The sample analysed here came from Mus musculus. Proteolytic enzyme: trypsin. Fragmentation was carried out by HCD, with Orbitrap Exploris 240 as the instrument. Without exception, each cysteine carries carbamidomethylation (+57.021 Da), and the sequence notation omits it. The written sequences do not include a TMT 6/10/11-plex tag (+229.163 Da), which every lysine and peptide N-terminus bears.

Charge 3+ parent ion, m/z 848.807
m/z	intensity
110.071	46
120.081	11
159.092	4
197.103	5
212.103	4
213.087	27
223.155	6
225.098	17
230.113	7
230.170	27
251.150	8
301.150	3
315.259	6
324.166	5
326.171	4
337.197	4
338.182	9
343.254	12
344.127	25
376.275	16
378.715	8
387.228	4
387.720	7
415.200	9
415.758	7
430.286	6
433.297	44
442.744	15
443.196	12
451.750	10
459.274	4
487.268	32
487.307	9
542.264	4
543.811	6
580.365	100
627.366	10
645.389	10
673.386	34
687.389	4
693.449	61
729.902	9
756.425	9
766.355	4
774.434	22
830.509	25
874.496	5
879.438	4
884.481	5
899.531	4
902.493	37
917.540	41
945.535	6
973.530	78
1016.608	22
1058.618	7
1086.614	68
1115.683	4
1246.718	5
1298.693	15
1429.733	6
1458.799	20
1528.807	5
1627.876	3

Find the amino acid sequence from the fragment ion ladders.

With m/z 848.807 and charge 3+, the precursor has a neutral mass of 2543.399 Da.

y ladder (C-terminus first), start = water + proton (19.018):
y1 376.275: +357.257 = K(+229.16)
y2 433.297: +57.022 = G
y3 580.365: +147.068 = F
y4 693.449: +113.084 = L/I
y5 830.509: +137.060 = H
y6 917.540: +87.031 = S
y7 1016.608: +99.068 = V
y8 1115.683: +99.075 = V
y9 1246.718: +131.035 = M
y11 1458.799: +212.081 = a gap that may be D + P (this step gives no order)
Going from the last y ion to the whole peptide (MH+): 1085.61 = a gap of unknown composition

b series, N-terminal end first, starting from the mass of a proton (1.007):
b1 343.254: +342.247 = L/I with the terminal +229.16
b2 430.286: +87.032 = S
b3 487.307: +57.021 = G
b4 673.386: +186.079 = W
b5 774.434: +101.048 = T
b6 902.493: +128.059 = Q
b7 973.530: +71.037 = A
b8 1086.614: +113.084 = L/I
b10 1298.693: +212.079 = a gap that may be D + P (this step gives no order)
b11 1429.733: +131.040 = M
b12 1528.807: +99.074 = V
b13 1627.876: +99.069 = V

Together the steps give LSGWTQAL{212.079}MVVSHLFGK, with each open stretch written as its mass. Mass does not tell L from I, so L stands for either.

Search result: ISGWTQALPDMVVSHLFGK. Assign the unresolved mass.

212.079: PD, 212.080 by calculation
The peptide's calculated mass is 2543.398 Da.

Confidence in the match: firm, 99%
Explained peaks: 110.071 is imm H, 120.081 is imm F, 159.092 is imm W, 197.103 is SH-CO internal, 212.103 is TQ-H2O internal, 213.087 is PD internal, 223.155 is HL-CO internal, 225.098 is SH internal, 230.113 is TQ internal, 230.170 is intact tag, 251.150 is HL internal, 301.150 is TQA internal, 315.259 is a(1), 324.166 is VSH internal, 326.171 is LPD internal, 338.182 is SHL internal, 343.254 is b(1), 344.127 is PDM internal, 376.275 is y(1), 415.758 is y(5)++, 430.286 is b(2), 433.297 is y(2), 443.196 is PDMV internal, 459.274 is y(6)++, 487.307 is b(3), 542.264 is PDMVV internal, 580.365 is y(3), 645.389 is a(4), 673.386 is b(4), 693.449 is y(4), 729.902 is y(11)++, 756.425 is b(5)-H2O, 774.434 is b(5), 830.509 is y(5), 874.496 is a(6), 884.481 is b(6)-H2O, 899.531 is y(6)-H2O, 902.493 is b(6), 917.540 is y(6), 945.535 is a(7), 973.530 is b(7), 1016.608 is y(7), 1058.618 is a(8), 1086.614 is b(8), 1115.683 is y(8), 1246.718 is y(9), 1298.693 is b(10), 1429.733 is b(11), 1458.799 is y(11), 1528.807 is b(12), 1627.876 is b(13)